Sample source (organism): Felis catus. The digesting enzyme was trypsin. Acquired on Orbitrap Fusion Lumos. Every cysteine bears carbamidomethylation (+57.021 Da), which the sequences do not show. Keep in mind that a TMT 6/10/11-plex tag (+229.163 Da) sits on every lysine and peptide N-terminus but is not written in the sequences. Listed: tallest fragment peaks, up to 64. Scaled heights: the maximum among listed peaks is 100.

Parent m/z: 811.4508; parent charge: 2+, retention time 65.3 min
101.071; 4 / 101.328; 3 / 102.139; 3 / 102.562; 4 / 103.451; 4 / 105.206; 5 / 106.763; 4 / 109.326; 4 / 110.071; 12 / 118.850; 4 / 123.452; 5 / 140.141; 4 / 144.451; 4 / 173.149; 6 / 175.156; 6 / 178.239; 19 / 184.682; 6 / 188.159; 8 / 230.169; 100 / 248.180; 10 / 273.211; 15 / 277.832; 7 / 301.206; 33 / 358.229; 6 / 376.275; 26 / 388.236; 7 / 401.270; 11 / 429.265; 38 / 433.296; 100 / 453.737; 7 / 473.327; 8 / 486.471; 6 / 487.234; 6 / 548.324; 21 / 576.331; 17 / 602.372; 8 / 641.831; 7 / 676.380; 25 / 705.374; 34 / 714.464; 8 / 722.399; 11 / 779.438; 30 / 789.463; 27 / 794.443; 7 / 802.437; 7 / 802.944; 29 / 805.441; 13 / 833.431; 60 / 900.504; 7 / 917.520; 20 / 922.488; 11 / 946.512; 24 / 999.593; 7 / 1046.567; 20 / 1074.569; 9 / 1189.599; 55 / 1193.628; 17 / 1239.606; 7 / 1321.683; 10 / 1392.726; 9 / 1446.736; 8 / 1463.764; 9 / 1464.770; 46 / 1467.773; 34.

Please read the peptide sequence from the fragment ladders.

With m/z 811.4508 and charge 2+, the precursor has a neutral mass of 1620.887 Da.

Beginning at water plus a proton (19.018), read the y ions from the C-terminus:
y1 376.275: +357.257 = K(+229.16)
y2 433.296: +57.021 = G
y3 548.324: +115.028 = D
y4 676.380: +128.056 = Q
y5 789.463: +113.083 = L/I
y6 917.520: +128.057 = Q
y7 1046.567: +129.047 = E
y8 1193.628: +147.061 = F
y9 1321.683: +128.055 = Q
Step from the final y ion to the whole peptide (MH+): 300.21 = A with the terminal +229.16

b series, read from the N-terminus, beginning at a proton (1.007):
b1 301.206: +300.199 = A with the terminal +229.16
b2 429.265: +128.059 = Q
b3 576.331: +147.066 = F
b4 705.374: +129.043 = E
b5 833.431: +128.057 = Q
b6 946.512: +113.081 = L/I
b7 1074.569: +128.057 = Q
b8 1189.599: +115.030 = D
The gap from the last b ion to the whole peptide (MH+, less water) is 414.28, which corresponds to tentatively G + K(+229.16), order unknown

The peptide that matches is AQFEQLQDGK, with a calculated mass of 1620.888 Da. Note that the steps do not separate L from I.

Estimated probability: 0.99
Fragment ions:
ion	m/z
y1	376.275
y2	433.296
y3	548.324
y4	676.380
y5	789.463
y6	917.520
y7	1046.567
y8	1193.628
y9	1321.683
b1	301.206
b2	429.265
b3	576.331
b4	705.374
b5	833.431
b6	946.512
b7	1074.569
b8	1189.599
y6-NH3	900.504
a1	273.211
a2	401.270
a5	805.441
prec-H2O++	802.437
Q immonium	101.071
tag ion	230.169